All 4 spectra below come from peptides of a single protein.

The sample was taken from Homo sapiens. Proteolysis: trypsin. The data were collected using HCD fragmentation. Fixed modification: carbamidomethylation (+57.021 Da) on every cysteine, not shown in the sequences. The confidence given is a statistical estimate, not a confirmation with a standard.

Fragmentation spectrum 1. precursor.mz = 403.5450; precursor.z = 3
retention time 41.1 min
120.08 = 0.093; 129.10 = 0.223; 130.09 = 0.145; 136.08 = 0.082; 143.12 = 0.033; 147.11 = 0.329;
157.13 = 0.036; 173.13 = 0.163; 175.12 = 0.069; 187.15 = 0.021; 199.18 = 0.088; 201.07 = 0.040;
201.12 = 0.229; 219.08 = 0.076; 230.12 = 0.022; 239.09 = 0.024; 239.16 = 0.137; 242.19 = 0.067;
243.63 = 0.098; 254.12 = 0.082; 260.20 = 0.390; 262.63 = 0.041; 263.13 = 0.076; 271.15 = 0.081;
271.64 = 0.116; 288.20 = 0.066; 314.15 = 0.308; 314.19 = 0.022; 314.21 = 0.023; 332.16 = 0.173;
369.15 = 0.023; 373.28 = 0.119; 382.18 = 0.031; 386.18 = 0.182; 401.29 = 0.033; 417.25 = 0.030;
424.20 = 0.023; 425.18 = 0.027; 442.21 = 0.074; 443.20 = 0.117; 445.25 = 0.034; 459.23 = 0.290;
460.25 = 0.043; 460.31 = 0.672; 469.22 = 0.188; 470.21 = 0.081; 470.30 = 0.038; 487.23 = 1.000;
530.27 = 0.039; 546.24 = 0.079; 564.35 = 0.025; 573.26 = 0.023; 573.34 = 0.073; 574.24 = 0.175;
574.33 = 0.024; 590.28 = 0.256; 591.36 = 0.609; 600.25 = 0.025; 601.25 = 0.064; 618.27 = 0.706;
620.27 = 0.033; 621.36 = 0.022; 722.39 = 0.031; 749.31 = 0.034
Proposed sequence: NRDTMMSLLK
Conf.: near certain
Matched peaks: 129.10 = y1-H2O; 130.09 = y1-NH3; 147.11 = y1; 173.13 = int SL-CO; 187.15 = y3²⁺; 201.07 = int MS-H2O; 201.12 = int SL; 219.08 = int MS; 242.19 = y2-H2O; 254.12 = b2-NH3; 260.20 = y2; 271.15 = b2; 314.15 = int MSL-H2O; 314.21 = int SLL; 332.16 = int MSL; 369.15 = b3-NH3; 373.28 = y3; 386.18 = b3; 445.25 = int MSLL; 459.23 = a4; 460.31 = y4; 469.22 = b4-H2O; 487.23 = b4; 573.34 = y5-H2O; 574.33 = y5-NH3; 590.28 = a5; 591.36 = y5; 600.25 = b5-H2O; 618.27 = b5; 722.39 = y6; 749.31 = b6

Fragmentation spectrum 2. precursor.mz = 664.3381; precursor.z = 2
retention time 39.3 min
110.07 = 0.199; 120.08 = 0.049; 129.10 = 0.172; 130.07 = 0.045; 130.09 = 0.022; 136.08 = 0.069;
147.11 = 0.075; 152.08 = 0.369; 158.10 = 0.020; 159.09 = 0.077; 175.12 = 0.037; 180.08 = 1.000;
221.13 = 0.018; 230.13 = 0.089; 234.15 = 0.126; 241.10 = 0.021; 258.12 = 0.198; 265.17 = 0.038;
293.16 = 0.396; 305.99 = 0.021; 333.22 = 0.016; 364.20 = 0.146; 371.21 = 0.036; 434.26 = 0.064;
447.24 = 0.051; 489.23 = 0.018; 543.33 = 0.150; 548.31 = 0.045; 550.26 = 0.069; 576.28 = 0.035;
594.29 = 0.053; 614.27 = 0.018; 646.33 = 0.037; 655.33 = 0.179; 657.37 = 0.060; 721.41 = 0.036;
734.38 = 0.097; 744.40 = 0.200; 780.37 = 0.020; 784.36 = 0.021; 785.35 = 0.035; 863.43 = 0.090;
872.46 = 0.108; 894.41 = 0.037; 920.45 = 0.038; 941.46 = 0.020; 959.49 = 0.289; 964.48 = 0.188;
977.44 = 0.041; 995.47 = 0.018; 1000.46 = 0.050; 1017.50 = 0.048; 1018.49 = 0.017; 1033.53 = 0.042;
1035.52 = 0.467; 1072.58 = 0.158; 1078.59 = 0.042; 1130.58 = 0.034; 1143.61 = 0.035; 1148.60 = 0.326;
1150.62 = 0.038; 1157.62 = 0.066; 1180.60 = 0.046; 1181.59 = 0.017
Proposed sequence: (ac)-HLATEWNTVSK
Conf.: near certain
Matched peaks: 110.07 = imm H; 129.10 = y1-H2O; 130.09 = y1-NH3; 147.11 = y1; 152.08 = a1; 159.09 = imm W; 180.08 = b1; 234.15 = y2; 265.17 = a2; 293.16 = b2; 333.22 = y3; 364.20 = b3; 434.26 = y4; 447.24 = b4-H2O; 489.23 = b8-H2O²⁺; 548.31 = y5; 576.28 = b5-H2O; 594.29 = b5; 655.33 = p-H2O²⁺; 734.38 = y6; 780.37 = b6; 863.43 = y7; 894.41 = b7; 964.48 = y8; 977.44 = b8-H2O; 1017.50 = y9-H2O; 1018.49 = y9-NH3; 1035.52 = y9; 1130.58 = y10-H2O; 1148.60 = y10

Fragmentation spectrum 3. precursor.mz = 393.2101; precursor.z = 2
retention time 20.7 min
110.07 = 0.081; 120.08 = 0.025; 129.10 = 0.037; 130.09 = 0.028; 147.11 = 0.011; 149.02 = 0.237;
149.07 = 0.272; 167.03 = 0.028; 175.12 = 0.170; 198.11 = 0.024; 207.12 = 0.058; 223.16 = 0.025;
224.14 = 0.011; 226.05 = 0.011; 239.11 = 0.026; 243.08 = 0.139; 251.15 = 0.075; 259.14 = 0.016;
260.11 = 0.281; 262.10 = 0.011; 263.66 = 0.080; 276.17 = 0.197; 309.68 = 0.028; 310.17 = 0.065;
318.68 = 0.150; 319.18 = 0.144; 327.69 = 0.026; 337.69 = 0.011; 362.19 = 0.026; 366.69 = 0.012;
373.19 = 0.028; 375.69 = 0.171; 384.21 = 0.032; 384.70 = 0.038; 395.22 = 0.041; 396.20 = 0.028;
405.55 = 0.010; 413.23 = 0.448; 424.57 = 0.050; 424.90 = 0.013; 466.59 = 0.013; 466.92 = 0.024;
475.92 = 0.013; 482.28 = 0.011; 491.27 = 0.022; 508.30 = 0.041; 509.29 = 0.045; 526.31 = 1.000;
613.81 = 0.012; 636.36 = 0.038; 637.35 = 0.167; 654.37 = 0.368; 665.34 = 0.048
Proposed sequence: MQLHTR
Conf.: near certain
Matched peaks: 110.07 = imm H; 175.12 = y1; 223.16 = int LH-CO; 239.11 = int HT; 243.08 = b2-NH3; 251.15 = int LH; 259.14 = y2-NH3; 260.11 = b2; 263.66 = y4²⁺; 276.17 = y2; 318.68 = y5-H2O²⁺; 319.18 = y5-NH3²⁺; 327.69 = y5²⁺; 373.19 = b3; 384.21 = p-H2O²⁺; 384.70 = p-NH3²⁺; 395.22 = y3-H2O; 396.20 = y3-NH3; 413.23 = y3; 508.30 = y4-H2O; 526.31 = y4; 636.36 = y5-H2O; 637.35 = y5-NH3; 654.37 = y5

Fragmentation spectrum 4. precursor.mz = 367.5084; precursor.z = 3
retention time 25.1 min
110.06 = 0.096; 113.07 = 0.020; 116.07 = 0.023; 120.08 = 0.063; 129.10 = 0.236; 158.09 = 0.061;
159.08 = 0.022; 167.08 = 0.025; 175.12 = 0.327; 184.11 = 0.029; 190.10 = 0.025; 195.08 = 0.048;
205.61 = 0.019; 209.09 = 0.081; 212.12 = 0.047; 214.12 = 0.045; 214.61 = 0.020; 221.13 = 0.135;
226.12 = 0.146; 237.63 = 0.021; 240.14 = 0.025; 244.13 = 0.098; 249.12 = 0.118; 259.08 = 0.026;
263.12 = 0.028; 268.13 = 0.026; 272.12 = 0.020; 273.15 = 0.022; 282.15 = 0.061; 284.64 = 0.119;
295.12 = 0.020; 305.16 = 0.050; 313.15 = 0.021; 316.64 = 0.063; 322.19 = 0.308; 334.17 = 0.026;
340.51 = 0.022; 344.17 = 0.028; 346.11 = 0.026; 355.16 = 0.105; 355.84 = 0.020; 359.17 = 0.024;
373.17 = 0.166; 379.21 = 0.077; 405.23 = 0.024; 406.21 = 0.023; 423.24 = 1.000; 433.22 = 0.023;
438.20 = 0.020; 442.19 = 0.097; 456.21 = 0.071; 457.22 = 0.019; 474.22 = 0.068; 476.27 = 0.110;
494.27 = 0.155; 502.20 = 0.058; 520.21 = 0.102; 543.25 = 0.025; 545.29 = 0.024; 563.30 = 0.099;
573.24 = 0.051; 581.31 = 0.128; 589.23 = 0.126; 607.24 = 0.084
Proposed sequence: DKEM(ox)SATFR
Conf.: near certain
Matched peaks: 120.08 = imm F; 158.09 = y1-NH3; 159.08 = int SA; 175.12 = y1; 212.12 = y3²⁺; 221.13 = int TF-CO; 226.12 = b2-H2O; 244.13 = b2; 249.12 = int TF; 282.15 = y5-H2O²⁺; 295.12 = b5-H2O²⁺; 305.16 = y2-NH3; 322.19 = y2; 355.16 = b3-H2O; 373.17 = b3; 405.23 = y3-H2O; 406.21 = y3-NH3; 423.24 = y3; 476.27 = y4-H2O; 494.27 = y4; 502.20 = b4-H2O; 520.21 = b4; 543.25 = b5-CH4SO; 563.30 = y5-H2O; 581.31 = y5; 589.23 = b5-H2O; 607.24 = b5

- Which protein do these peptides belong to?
  Lysophosphatidic acid receptor 1 (LPAR1, Q92633).

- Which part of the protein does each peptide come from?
  HLATEWNTVSK (40-50), MQLHTR (153-158), NRDTMMSLLK (249-258), DKEMSATFR (315-323).

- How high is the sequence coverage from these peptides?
  36 of 364 amino acid residues (10%).